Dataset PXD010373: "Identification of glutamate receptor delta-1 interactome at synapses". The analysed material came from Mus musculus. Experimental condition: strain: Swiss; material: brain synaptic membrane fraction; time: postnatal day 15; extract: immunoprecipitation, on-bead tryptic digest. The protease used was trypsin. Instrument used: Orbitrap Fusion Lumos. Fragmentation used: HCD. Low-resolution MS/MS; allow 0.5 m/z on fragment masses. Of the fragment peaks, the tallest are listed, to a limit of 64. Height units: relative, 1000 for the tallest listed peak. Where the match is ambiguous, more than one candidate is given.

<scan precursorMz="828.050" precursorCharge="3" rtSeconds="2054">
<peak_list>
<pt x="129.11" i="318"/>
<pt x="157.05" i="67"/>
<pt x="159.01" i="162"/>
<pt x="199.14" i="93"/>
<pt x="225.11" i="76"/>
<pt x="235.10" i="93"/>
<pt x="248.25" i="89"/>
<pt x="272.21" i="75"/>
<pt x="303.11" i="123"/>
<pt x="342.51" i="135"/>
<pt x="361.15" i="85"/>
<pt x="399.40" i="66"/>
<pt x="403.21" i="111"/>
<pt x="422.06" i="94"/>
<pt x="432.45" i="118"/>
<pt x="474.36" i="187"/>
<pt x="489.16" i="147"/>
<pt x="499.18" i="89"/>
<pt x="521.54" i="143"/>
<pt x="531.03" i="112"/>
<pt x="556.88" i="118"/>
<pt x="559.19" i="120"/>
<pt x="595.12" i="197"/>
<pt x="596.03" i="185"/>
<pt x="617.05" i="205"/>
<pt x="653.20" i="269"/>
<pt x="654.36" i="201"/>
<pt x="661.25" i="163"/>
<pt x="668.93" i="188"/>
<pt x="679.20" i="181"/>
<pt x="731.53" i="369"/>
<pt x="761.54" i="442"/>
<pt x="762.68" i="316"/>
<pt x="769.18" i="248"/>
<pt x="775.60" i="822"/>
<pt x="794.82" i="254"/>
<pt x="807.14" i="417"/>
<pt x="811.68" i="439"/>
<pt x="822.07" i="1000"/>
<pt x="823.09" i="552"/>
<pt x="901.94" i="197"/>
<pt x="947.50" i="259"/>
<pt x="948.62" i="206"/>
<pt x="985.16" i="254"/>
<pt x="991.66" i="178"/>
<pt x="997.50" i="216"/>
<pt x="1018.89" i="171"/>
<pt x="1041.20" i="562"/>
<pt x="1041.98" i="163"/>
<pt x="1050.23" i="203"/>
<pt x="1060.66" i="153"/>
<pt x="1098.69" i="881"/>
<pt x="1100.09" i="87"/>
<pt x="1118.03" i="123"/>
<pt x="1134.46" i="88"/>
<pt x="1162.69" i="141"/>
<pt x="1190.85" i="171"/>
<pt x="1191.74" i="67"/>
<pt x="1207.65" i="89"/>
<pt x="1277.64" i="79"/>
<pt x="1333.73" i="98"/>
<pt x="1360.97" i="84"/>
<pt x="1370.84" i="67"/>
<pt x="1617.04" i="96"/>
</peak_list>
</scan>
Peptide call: TGKDSGNWDTSGSELSEGELEKR
Confidence: firm, 99%
PTMs: none
Matched intensity: 46%
Bond coverage: 13 of 22
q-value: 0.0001
Protein match: Pre-mRNA-processing factor 40 homolog A (Prpf40a, Q9R1C7)
Taxon: Mus musculus
Observed mass: 2481.128 Da
Peak assignments:
157.05	y1-18
303.11	y2
432.45	y3
474.36	y8(2+) or y13(3+)
489.16	b5
531.03	y9(2+)
731.53	y6
761.54	y14(2+)
775.60	y21(3+)
811.68	b16(2+)
822.07	parent-18(3+)
947.50	y8
997.50	y18(2+)
1041.20	y19(2+)
1060.66	y9
1098.69	y20(2+)
1162.69	y21(2+)
1190.85	y22(2+)
1333.73	y12